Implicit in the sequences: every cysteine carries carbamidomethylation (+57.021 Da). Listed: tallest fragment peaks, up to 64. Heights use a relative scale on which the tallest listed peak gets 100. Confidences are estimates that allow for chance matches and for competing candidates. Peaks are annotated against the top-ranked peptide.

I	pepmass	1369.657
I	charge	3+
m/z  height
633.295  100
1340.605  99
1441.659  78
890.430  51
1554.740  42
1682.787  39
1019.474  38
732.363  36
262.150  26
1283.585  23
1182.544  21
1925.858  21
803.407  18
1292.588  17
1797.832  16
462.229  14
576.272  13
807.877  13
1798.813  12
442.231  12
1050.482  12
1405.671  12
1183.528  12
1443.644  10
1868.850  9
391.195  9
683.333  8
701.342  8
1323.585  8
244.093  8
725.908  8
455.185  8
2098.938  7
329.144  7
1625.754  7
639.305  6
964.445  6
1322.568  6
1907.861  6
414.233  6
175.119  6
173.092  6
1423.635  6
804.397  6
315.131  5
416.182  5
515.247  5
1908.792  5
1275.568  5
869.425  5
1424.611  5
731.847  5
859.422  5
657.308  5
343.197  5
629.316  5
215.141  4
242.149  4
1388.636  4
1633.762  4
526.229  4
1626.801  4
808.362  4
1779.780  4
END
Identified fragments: y1 (175.119) | y11 (1405.671) | y13^2 (803.407) | y11-NH3 (1388.636) | b11-H2O (1183.528) | b14-H2O (1424.611) | b17-NH3 (1682.787) | b20-H2O (1908.792)
Interpretation: LM(ox)QEDEAIPTGGAP(ox)GSP(ox)GGLEEIFGSLDSLREEIEQMR [30%]
Observed mass: 4105.949 Da

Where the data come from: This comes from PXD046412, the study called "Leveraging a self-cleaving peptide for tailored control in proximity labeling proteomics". Organism of origin: Homo sapiens. The sample: material: cells; extract: streptavidin pull-down of biotinylated proteins. The proteins underwent trypsin digestion. Source instrument: Q Exactive HF. Note that fragments of known charge are reported as if singly charged.